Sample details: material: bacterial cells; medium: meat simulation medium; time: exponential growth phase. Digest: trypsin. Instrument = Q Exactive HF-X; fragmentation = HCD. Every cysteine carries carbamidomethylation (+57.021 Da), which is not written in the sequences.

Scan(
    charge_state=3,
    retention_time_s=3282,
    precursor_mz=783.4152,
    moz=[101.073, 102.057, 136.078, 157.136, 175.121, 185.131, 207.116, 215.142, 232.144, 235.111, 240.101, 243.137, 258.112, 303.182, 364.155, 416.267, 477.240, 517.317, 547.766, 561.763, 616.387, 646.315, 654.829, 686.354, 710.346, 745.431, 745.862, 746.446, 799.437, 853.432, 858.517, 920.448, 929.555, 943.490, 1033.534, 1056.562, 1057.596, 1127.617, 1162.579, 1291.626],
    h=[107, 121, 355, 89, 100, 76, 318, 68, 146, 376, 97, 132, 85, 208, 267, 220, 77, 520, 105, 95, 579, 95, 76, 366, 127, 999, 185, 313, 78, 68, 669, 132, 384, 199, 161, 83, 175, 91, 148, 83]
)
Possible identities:
1) YAEIDKEALEEQAIEVTIAGR, 0.99
Formula: C102H166N26O37; Calculated monoisotopic mass: 2347.1907 Da; Matched intensity: 81%; Backbone bonds with an ion: 16 of 20; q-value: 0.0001; Taxon: Brochothrix thermosphacta; Order taken from the database: Y1-A2, D5-A8
Assignments: 175.12 (y(1)), 232.14 (y(2)), 303.18 (y(3)), 416.27 (y(4)), 517.32 (y(5)), 616.39 (y(6)), 745.43 (y(7)), 858.52 (y(8)), 929.56 (y(9)), 235.11 (b(2)), 364.16 (b(3)), 477.24 (b(4)), 920.45 (b(8)), 1033.53 (b(9)), 1162.58 (b(10)), 1291.63 (b(11)), 646.32 (b(11)^2+), 710.35 (b(12)^2+), 745.86 (b(13)^2+), 207.12 (a(2)), 157.14 (internal AL-CO), 185.13 (internal AL), 215.14 (internal TI), 240.10 (internal EQ-H2O), 243.14 (internal EI), 258.11 (internal EQ), 101.07 (imm. Q), 102.06 (imm. E), 136.08 (imm. Y)